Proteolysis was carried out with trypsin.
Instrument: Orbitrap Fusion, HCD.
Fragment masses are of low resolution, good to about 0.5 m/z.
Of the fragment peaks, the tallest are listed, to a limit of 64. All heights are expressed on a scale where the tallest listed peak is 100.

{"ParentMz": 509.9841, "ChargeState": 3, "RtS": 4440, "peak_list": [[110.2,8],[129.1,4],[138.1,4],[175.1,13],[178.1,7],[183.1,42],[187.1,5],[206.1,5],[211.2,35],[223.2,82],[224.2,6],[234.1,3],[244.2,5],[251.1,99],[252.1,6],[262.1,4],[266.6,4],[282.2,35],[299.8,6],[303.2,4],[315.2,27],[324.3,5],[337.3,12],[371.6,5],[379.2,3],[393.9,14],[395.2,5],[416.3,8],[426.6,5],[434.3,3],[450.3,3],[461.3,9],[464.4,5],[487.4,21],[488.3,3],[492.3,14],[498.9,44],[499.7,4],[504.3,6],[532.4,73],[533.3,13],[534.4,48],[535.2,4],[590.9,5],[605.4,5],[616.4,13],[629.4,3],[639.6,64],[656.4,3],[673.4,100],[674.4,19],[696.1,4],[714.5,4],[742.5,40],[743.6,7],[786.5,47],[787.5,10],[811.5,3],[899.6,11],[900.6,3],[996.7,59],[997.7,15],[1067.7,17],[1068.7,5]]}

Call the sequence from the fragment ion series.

Neutral precursor mass: 1526.930 Da, from m/z 509.9841 at charge 3+.

y ions: C-terminus first, starting mass water plus a proton (19.018):
y1 175.1: +156.1 = R
y2 303.2: +128.1 = K/Q
y3 416.3: +113.1 = L/I
y4 487.4: +71.1 = A
y5 616.4: +129.0 = E
y6 673.4: +57.0 = G
y7 786.5: +113.1 = L/I
y8 899.6: +113.1 = L/I
y9 996.7: +97.1 = P
y10 1067.7: +71.0 = A
Step from the final y ion to the whole peptide (MH+): 460.2 = a gap, left open

b ladder, starting at 1.007 for a proton, read from the N-terminus:
b2 251.1: +250.1 = perhaps H + L/I, or S + Y (order unknown)
b4 461.3: +210.2 = perhaps L/I + P (order unknown)
b5 532.4: +71.1 = A
b6 629.4: +97.0 = P
b7 742.5: +113.1 = L/I

Result: <250.1><210.2>APLLGEAL(K/Q)R, incomplete where a mass is shown. L = Leu or Ile.

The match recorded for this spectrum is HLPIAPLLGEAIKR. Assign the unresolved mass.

HL weighs 250.143, for the gap of 250.1.
PI weighs 210.137, for the gap of 210.2.
Peptide mass: 1526.930 Da (calculated).

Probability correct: 0.99
Ion assignments:
175.1,y(1)
223.2,a(2)
244.2,y(4)²⁺
251.1,b(2)
303.2,y(2)
315.2,b(6)²⁺
337.3,y(6)²⁺
393.9,y(7)²⁺
416.3,y(3)
450.3,y(8)²⁺
461.3,b(4)
487.4,y(4)
488.3,y(4)+i
498.9,y(9)²⁺
532.4,b(5)
533.3,b(5)+i
534.4,y(10)²⁺
590.9,y(11)²⁺
616.4,y(5)
629.4,b(6)
639.6,y(12)²⁺
656.4,y(6)-NH3
673.4,y(6)
674.4,y(6)+i
696.1,y(13)²⁺
742.5,b(7)
743.6,b(7)+i
786.5,y(7)
787.5,y(7)+i
899.6,y(8)
900.6,y(8)+i
996.7,y(9)
997.7,y(9)+i
1067.7,y(10)
1068.7,y(10)+i